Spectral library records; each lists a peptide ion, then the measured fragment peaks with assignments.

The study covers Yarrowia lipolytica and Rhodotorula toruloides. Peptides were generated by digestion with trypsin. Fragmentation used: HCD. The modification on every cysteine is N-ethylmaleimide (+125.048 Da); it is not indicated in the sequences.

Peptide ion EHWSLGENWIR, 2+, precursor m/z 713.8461
productMz 110.070; rel_int 6; assignment immonium H
productMz 120.080; rel_int 4
productMz 128.950; rel_int 3
productMz 136.075; rel_int 4
productMz 159.091; rel_int 4; assignment immonium W
productMz 166.061; rel_int 3
productMz 175.118; rel_int 6; assignment y1
productMz 178.326; rel_int 4
productMz 185.091; rel_int 5
productMz 221.102; rel_int 12
productMz 224.102; rel_int 4
productMz 239.113; rel_int 4; assignment a2
productMz 242.113; rel_int 7
productMz 249.097; rel_int 41; assignment b2-H2O
productMz 250.081; rel_int 4
productMz 254.148; rel_int 5
productMz 259.140; rel_int 8
productMz 267.108; rel_int 49; assignment b2
productMz 288.134; rel_int 3
productMz 325.186; rel_int 4
productMz 361.186; rel_int 16
productMz 389.181; rel_int 12
productMz 431.194; rel_int 3
productMz 435.179; rel_int 7; assignment b3-H2O
productMz 453.188; rel_int 23; assignment b3
productMz 454.205; rel_int 4
productMz 472.218; rel_int 35
productMz 483.251; rel_int 3
productMz 489.248; rel_int 4
productMz 504.196; rel_int 3
productMz 517.241; rel_int 3
productMz 522.208; rel_int 7; assignment b4-H2O
productMz 531.254; rel_int 5
productMz 540.224; rel_int 4; assignment b4
productMz 543.254; rel_int 5; assignment int ENWI
productMz 548.283; rel_int 6
productMz 557.307; rel_int 5
productMz 566.294; rel_int 7
productMz 572.289; rel_int 4
productMz 582.266; rel_int 6
productMz 585.300; rel_int 7
productMz 588.325; rel_int 8; assignment y4
productMz 600.278; rel_int 15
productMz 617.282; rel_int 4
productMz 635.294; rel_int 4; assignment b5-H2O
productMz 640.315; rel_int 3; assignment y10-H2O 2+
productMz 649.324; rel_int 14; assignment y10 2+
productMz 668.334; rel_int 4
productMz 685.364; rel_int 10
productMz 695.352; rel_int 17
productMz 695.839; rel_int 6
productMz 696.328; rel_int 7
productMz 704.842; rel_int 29; assignment precursor-H2O 2+
productMz 717.359; rel_int 3
productMz 774.388; rel_int 36; assignment y6
productMz 881.447; rel_int 7
productMz 882.447; rel_int 15
productMz 887.471; rel_int 23; assignment y7
productMz 974.503; rel_int 65; assignment y8
productMz 995.535; rel_int 5
productMz 1061.539; rel_int 3
productMz 1142.568; rel_int 3; assignment y9-H2O
productMz 1143.555; rel_int 4; assignment y9-NH3
productMz 1160.583; rel_int 100; assignment y9
Estimated confidence: 0.99

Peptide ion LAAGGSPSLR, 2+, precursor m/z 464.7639
productMz 110.071; rel_int 7
productMz 115.086; rel_int 2; assignment int AA-CO
productMz 115.637; rel_int 1
productMz 120.080; rel_int 4
productMz 123.346; rel_int 1
productMz 129.065; rel_int 1; assignment int AG
productMz 129.101; rel_int 2
productMz 130.086; rel_int 1
productMz 136.075; rel_int 4
productMz 138.314; rel_int 1
productMz 143.081; rel_int 2; assignment int AA
productMz 144.804; rel_int 1
productMz 145.060; rel_int 1; assignment int GS
productMz 147.112; rel_int 3
productMz 157.133; rel_int 34; assignment a2
productMz 159.113; rel_int 2
productMz 166.060; rel_int 1
productMz 175.118; rel_int 6; assignment y1
productMz 178.314; rel_int 6
productMz 185.128; rel_int 39; assignment b2
productMz 186.627; rel_int 1
productMz 200.101; rel_int 3; assignment int AAG
productMz 208.466; rel_int 2
productMz 211.145; rel_int 2
productMz 236.647; rel_int 2
productMz 256.165; rel_int 3; assignment b3
productMz 269.105; rel_int 2
productMz 272.788; rel_int 2
productMz 273.121; rel_int 2; assignment int AGGS
productMz 301.128; rel_int 2
productMz 312.649; rel_int 2
productMz 363.696; rel_int 4; assignment y8-H2O 2+
productMz 369.662; rel_int 2
productMz 372.706; rel_int 3; assignment y8 2+
productMz 399.203; rel_int 4
productMz 408.913; rel_int 2
productMz 461.784; rel_int 4
productMz 472.287; rel_int 16; assignment y4
productMz 482.837; rel_int 3
productMz 516.803; rel_int 3
productMz 517.299; rel_int 8
productMz 525.819; rel_int 2
productMz 529.270; rel_int 2
productMz 559.323; rel_int 4; assignment y5
productMz 575.789; rel_int 3
productMz 586.405; rel_int 3
productMz 586.811; rel_int 3
productMz 616.340; rel_int 13; assignment y6
productMz 628.343; rel_int 4
productMz 631.326; rel_int 3
productMz 639.841; rel_int 19
productMz 651.383; rel_int 3
productMz 657.436; rel_int 5
productMz 660.332; rel_int 3
productMz 673.363; rel_int 44; assignment y7
productMz 726.384; rel_int 2; assignment y8-H2O
productMz 744.401; rel_int 100; assignment y8
productMz 785.496; rel_int 5
productMz 815.437; rel_int 27; assignment y9
productMz 868.001; rel_int 2
Estimated confidence: 0.99